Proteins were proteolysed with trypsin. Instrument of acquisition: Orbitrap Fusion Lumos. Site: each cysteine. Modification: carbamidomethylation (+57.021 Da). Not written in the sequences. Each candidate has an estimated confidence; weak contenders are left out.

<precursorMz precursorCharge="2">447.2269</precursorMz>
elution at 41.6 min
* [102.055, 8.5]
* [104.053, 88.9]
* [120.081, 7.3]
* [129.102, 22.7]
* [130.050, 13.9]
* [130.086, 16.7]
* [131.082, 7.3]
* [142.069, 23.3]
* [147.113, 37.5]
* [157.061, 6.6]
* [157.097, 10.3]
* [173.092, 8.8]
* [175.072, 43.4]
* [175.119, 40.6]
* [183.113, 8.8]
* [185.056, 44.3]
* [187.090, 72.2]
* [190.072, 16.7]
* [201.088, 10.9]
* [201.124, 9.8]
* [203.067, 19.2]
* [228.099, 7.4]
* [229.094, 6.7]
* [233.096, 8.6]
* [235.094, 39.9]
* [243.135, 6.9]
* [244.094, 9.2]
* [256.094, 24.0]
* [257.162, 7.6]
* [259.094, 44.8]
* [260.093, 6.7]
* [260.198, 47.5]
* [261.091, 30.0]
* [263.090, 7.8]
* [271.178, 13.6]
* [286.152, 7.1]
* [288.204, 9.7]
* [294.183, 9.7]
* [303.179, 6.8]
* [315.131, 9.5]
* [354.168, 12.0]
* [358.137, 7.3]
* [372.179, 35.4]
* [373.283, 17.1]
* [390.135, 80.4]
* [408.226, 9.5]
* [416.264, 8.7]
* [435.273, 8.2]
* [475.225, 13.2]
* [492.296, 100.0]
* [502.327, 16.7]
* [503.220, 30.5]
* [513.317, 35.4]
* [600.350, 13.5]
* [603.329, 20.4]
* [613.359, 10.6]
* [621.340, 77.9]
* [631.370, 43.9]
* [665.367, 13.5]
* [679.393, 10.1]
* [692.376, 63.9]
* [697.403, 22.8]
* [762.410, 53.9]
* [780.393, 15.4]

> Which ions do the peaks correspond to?
- y1, 147.113
- y2, 260.198
- y3, 373.283
- y4, 502.327
- y5, 631.370
- y6, 762.410
- b2, 263.090
- y1-H2O, 129.102
- y1-NH3, 130.086
- y5-H2O, 613.359
- a2, 235.094
- EEI-H2O internal, 354.168
- EEI internal, 372.179
- MEE internal, 390.135
- MEEI internal, 503.220
- E immonium, 102.055
- M immonium, 104.053

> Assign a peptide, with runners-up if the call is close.
  MMEEIIK (prob. 99%)
Probable co-eluting peptide: DSAEGFLR/2 at m/z 447.72, with y1 175.119, b2 203.067, y2 288.204, y3 435.273, y4 492.296, y5 621.340, y6 692.376